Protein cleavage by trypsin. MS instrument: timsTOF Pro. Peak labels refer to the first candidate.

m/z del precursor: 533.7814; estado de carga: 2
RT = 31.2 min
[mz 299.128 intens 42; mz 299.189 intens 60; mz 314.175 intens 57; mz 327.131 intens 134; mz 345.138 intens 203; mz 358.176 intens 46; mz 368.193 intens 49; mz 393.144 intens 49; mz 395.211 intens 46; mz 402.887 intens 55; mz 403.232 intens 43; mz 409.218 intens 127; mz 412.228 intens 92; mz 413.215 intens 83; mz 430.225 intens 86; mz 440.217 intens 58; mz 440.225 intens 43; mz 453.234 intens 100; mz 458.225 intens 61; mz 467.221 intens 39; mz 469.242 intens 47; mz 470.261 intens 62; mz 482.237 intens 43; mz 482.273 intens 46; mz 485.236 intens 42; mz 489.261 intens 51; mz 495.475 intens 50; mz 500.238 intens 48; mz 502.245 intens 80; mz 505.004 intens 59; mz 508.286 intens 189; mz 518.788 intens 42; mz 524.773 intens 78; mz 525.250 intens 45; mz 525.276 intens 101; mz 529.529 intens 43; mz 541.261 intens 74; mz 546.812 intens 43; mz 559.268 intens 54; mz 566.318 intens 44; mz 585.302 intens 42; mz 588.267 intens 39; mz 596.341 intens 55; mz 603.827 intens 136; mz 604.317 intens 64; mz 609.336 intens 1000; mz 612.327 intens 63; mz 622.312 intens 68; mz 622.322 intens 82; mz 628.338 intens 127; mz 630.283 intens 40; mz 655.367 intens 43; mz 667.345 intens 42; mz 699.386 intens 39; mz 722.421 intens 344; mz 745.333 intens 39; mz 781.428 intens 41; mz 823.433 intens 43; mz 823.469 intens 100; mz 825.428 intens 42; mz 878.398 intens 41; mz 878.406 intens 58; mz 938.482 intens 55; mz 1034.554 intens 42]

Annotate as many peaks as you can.
y5 at 609.336; y6 at 722.421; b4 at 345.138; y4 at 508.286; b4-H2O at 327.131; y3 at 409.218; p-NH3++ at 525.276; y7 at 823.469; a5 at 430.225; p-H2O++ at 524.773; b6-H2O at 541.261; b5 at 458.225; b5-H2O at 440.217; y8 at 938.482; b6 at 559.268; y9-H2O++ at 489.261; y7-H2O++ at 403.232

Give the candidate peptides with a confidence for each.
AGDTITVAYR
Reliability: secure, 99%

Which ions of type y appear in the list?
y3, y4, y5, y6, y7 and y8.

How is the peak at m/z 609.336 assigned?
m/z 609.336 corresponds to y5, i.e. the last 5 residues (TVAYR), charge 1+.